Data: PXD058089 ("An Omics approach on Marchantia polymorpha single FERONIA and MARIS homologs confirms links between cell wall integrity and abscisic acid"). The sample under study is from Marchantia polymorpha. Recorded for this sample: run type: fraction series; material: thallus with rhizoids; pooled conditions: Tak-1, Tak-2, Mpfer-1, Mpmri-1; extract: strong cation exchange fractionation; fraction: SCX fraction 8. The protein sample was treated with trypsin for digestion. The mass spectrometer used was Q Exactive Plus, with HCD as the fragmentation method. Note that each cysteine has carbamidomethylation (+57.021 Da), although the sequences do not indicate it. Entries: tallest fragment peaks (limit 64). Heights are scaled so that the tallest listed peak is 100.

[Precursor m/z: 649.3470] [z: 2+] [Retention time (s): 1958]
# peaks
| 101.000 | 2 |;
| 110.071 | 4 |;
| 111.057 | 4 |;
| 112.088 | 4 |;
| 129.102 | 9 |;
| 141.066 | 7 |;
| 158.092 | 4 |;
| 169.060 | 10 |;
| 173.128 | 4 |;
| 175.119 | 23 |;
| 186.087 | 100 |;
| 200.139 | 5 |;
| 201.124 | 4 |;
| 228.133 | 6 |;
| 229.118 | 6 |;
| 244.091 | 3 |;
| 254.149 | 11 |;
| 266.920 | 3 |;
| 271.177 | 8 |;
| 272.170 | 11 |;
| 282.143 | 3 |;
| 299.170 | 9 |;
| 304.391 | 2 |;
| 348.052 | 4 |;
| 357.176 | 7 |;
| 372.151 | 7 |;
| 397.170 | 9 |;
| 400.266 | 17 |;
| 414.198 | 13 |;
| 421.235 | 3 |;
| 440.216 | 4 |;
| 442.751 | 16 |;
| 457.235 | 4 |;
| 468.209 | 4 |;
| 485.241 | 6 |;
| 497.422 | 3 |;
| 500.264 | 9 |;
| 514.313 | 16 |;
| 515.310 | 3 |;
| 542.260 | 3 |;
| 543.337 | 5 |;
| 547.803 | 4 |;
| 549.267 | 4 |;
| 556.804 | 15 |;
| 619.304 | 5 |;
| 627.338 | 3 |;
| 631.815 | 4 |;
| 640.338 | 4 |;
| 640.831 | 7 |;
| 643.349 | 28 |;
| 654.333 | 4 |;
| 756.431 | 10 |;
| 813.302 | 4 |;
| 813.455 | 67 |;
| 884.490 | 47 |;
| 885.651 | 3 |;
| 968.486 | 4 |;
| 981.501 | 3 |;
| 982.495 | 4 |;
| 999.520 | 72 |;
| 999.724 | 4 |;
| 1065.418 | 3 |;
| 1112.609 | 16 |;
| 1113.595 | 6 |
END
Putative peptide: ANIDAGIENPKR
Assignment confidence: high
Runners-up: nothing close
Modified residues: none | Calculated monoisotopic mass: 1296.6786 Da | Matched intensity: 81% | Cleavages seen: 9 of 11 | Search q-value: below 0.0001 | Measured neutral mass: 1296.679 Da
Identified fragments:
- 186.09: b2
- 999.52: y9
- 813.46: y7
- 884.49: y8
- 643.35: y5
- 175.12: y1
- 400.27: y3
- 514.31: y4
- 442.75: y8++
- 1112.61: y10
- 556.80: y10++
- 414.20: b4
- 169.06: b2-NH3
- 756.43: y6
- 500.26: y9++
- 397.17: b4-NH3
- 299.17: b3
- 271.18: a3
- 640.83: parent-NH3++
- 357.18: int. IEN
- 229.12: int. ID
- 485.24: b5
- 228.13: int. NI
- 200.14: int. NI-CO
- 982.50: y9-NH3
- 640.34: parent-H2O++
- 468.21: b5-NH3
- 158.09: a2
- 112.09: imm. R-NH3
- 201.12: int. ID-CO
- 547.80: y10-H2O++
- 542.26: b6
- 282.14: b3-NH3
- 244.09: int. EN
- 981.50: y9-H2O